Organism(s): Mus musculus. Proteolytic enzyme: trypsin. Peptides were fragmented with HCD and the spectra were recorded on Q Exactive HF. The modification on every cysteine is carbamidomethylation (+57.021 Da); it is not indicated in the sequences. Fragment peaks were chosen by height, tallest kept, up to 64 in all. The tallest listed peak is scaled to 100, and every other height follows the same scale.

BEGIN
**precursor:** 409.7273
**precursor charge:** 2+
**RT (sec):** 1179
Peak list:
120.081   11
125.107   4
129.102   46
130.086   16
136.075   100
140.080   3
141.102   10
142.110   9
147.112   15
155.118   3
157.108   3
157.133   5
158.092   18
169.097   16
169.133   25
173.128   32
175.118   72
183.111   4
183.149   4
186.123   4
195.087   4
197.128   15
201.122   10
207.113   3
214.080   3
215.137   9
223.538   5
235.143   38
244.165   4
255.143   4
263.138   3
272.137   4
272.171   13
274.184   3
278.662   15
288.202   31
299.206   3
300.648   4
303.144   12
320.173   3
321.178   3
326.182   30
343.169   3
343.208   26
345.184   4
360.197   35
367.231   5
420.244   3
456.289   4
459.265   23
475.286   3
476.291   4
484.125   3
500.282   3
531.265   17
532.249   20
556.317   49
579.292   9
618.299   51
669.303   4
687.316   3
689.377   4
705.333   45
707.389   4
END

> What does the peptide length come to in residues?
7 residues long.

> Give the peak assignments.
y(1)	175.118
y(5)	556.317
y(5)++	278.662
b(2)	263.138
b(4)	459.265
y(1)-H2O	157.108
y(1)-NH3	158.092
y(2)-NH3	272.137
y(3)-NH3	343.169
a(2)	235.143
int(VPVA)	367.231
Imm-Y	136.075

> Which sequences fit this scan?
YVPVANR (confidence 90%)

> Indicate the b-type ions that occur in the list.
b2 and b4.

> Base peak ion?
The ion Imm-Y gives the peak at m/z 136.075; it corresponds to the immonium ion of tyrosine.